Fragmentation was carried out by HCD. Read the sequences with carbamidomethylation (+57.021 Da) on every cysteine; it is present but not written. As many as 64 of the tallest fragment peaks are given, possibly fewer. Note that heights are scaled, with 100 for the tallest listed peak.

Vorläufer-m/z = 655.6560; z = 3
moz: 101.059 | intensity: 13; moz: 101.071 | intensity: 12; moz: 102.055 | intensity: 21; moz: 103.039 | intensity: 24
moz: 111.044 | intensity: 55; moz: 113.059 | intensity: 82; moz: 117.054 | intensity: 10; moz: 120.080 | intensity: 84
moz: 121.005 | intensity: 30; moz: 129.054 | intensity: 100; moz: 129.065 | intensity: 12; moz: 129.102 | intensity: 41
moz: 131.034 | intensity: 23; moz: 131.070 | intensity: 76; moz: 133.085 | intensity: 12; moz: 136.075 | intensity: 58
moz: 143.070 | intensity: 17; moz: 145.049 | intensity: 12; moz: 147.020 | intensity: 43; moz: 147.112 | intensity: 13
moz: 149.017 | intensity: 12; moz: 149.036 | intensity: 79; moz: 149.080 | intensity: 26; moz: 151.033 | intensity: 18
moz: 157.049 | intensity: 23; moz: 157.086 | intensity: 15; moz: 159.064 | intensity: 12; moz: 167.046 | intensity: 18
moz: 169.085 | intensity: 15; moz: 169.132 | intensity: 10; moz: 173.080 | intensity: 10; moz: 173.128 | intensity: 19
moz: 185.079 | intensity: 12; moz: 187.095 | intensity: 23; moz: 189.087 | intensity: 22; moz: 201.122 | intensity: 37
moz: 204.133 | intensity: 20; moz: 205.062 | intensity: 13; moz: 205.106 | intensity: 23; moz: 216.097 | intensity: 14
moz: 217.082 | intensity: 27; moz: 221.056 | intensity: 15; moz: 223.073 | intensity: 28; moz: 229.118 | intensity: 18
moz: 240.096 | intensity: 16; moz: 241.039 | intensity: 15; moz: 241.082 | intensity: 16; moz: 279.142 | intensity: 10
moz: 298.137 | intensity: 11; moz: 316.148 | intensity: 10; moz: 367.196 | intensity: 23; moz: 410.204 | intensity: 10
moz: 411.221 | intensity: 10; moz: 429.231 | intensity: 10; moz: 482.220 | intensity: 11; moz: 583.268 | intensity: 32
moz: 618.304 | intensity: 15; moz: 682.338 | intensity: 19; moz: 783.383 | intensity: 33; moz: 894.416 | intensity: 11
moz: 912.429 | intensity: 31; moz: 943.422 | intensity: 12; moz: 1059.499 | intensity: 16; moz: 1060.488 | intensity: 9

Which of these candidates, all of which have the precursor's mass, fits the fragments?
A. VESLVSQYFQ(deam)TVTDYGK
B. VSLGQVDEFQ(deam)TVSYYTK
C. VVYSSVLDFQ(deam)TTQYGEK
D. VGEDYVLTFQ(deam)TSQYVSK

Best fit: A
In terms of matched b and y ions, the counts are 12 for A, 2 for B, 1 for C and 1 for D.

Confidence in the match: 0.99
Fragment ions: imm(Q) 101.071, imm(E) 102.055, imm(F) 120.080, y1-H2O 129.102, imm(Y) 136.075, y1 147.112, a2 201.122, y2 204.133, b2 229.118, b3-H2O 298.137, b3 316.148, y3 367.196, b4-H2O 411.221, b4 429.231, y4 482.220, y5 583.268, y6 682.338, y7 783.383, y8-H2O 894.416, y8 912.429, y9 1059.499